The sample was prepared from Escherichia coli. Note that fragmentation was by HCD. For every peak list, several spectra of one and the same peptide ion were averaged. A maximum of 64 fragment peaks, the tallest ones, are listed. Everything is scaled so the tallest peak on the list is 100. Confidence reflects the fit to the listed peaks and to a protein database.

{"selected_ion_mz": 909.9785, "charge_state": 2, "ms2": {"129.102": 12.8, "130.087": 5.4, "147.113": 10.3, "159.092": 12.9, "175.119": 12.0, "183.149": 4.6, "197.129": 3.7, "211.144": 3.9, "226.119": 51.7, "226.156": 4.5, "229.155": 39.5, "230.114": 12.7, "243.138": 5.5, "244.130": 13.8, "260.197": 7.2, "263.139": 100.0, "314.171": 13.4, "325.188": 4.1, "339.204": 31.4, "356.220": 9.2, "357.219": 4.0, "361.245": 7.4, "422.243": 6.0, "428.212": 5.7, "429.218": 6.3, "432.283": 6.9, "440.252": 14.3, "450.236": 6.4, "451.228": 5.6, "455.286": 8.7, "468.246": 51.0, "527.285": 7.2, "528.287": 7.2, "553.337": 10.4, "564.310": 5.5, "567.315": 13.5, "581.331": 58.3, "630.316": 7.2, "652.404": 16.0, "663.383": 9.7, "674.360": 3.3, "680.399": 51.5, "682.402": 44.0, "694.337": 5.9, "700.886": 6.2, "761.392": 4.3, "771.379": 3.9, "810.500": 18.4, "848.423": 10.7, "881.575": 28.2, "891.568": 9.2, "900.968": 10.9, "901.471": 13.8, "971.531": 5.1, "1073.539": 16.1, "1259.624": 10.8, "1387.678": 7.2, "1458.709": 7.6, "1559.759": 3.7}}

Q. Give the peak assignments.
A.
mz,ion
129.102,y1-18
130.087,y1-17
147.113,y1
159.092,imm. W
260.197,y2
361.245,y3
432.283,y4
630.316,b11^2+
674.360,b6
694.337,b12^2+
700.886,y12^2+
761.392,b7
771.379,b14-18^2+
848.423,b8
900.968,prec-18^2+
901.471,prec-17^2+
971.531,y8
1073.539,b10
1259.624,b11
1387.678,b12
1458.709,b13
1559.759,b14

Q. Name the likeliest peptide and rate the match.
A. VFGDRVSSPQWQATLK, 99%

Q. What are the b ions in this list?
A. b6, b7, b8, b10, b11, b12, b13 and b14.

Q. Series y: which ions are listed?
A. y1, y2, y3, y4, y8 and y12.

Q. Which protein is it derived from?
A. Malate:quinone oxidoreductase (mqo, P33940), residues 473 to 488.